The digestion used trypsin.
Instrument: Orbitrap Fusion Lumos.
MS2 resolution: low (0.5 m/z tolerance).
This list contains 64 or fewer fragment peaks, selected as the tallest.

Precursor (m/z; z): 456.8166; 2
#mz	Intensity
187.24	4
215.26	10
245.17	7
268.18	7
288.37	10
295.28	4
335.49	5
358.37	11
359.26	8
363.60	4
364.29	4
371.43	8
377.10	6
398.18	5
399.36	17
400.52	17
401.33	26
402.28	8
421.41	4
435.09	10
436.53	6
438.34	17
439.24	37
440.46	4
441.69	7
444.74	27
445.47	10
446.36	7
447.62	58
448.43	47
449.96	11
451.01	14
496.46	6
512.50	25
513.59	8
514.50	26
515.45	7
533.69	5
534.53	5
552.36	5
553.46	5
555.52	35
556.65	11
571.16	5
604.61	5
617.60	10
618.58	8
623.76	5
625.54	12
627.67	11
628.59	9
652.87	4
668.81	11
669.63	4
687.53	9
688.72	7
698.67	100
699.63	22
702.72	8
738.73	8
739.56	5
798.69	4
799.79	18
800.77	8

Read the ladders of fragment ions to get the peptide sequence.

Precursor: m/z 456.8166; charge: 2+; neutral mass: 911.619 Da.

y series, read from the C-terminus, starting from water plus a proton (19.018):
y2 288.37: +269.35 = perhaps L/I + R (order unknown)
y3 401.33: +112.96 = L/I
y4 514.50: +113.17 = L/I
y5 627.67: +113.17 = L/I
y6 698.67: +71.00 = A
y7 799.79: +101.12 = T
Gap between the last y ion and the whole peptide (MH+): 112.84 = L/I

Stepping through the b ions from the N-terminus, beginning from a proton (1.007):
b2 215.26: +214.25 = perhaps D + V, or L/I + T (order unknown)
b4 399.36: +184.10 = perhaps A + L/I, or P + S (order unknown)
b5 512.50: +113.14 = L/I
b6 625.54: +113.04 = L/I
b7 738.73: +113.19 = L/I
From the final b ion to the full peptide (MH+, water subtracted): 155.89 = R

The match is the peptide ITALLLLR. Its calculated mass is 911.617 Da. Note that the steps do not separate L from I.

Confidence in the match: very strong, 99%
Ion assignments:
  698.67 y6+
  447.62 parent-H2O++
  514.50 y4+
  401.33 y3+
  512.50 b5+
  699.63 y6+ iso1
  799.79 y7+
  399.36 b4+
  625.54 b6+
  627.67 y5+
  215.26 b2+
  288.37 y2+
  513.59 b5+ iso1
  371.43 a4+
  402.28 y3+ iso1
  800.77 y7+ iso1
  738.73 b7+
  515.45 y4+ iso1
  496.46 y4-H2O+
  187.24 a2+